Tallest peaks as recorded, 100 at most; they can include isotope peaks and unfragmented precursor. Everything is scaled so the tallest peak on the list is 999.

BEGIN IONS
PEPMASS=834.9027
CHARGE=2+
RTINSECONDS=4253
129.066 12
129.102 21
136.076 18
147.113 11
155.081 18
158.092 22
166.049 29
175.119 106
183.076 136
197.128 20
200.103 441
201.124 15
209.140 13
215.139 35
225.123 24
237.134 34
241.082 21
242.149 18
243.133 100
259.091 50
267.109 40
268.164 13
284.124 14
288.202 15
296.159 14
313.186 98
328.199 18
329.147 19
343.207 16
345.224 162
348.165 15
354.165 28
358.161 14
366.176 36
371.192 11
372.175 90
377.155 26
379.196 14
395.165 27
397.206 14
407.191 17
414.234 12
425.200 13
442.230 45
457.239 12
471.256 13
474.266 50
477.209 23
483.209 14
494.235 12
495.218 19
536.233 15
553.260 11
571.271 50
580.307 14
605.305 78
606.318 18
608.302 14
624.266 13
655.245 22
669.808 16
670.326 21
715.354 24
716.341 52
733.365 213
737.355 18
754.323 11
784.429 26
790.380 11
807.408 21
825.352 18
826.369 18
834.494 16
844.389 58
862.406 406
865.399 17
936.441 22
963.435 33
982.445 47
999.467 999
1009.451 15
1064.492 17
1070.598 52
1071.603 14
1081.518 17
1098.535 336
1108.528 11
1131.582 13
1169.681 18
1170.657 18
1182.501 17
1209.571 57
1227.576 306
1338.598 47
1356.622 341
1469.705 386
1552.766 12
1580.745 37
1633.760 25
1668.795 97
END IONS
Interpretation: AQLEEVHEQMEGLR
Probability correct: 99%
PTMs: none | Theoretical neutral mass: 1667.7937 Da | Error: -1.7 ppm | Intensity explained: 87% | Cleavages seen: 12 of 13 | Order not fixed by the main ion series: A1-Q2
Matched peaks: 175.12 y1, 288.20 y2, 345.22 y3, 474.27 y4, 605.31 y5, 733.37 y6, 862.41 y7, 999.47 y8, 1098.54 y9, 1227.58 y10, 1356.62 y11, 1469.71 y12, 200.10 b2, 313.19 b3, 442.23 b4, 571.27 b5, 936.44 b8, 1064.49 b9, 158.09 y1-NH3, 328.20 y3-NH3, 457.24 y4-NH3, 715.35 y6-H2O, 716.34 y6-NH3, 844.39 y7-H2O, 982.45 y8-NH3, 1209.57 y10-H2O, 1338.60 y11-H2O, 669.81 y11-H2O++, 1580.75 y13-NH3, 183.08 b2-NH3, 296.16 b3-NH3, 425.20 b4-NH3, 553.26 b5-H2O, 414.23 a4, 1668.80 parent, 209.14 internal VH-CO, 215.14 internal LE-CO, 225.12 internal LE-H2O, 237.13 internal VH, 241.08 internal EE-H2O, 242.15 internal QL, 243.13 internal LE, 259.09 internal EE, 267.11 internal HE, 348.17 internal EVH-H2O, 354.17 internal LEE-H2O, 358.16 internal EEV, 366.18 internal EVH, 371.19 internal QLE, 372.18 internal LEE, 377.16 internal HEQ-H2O, 395.17 internal HEQ, 494.24 internal VHEQ, 495.22 internal EEVH

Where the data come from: The origin of the sample is Schistosoma mansoni. The peptides come from proteins digested with trypsin.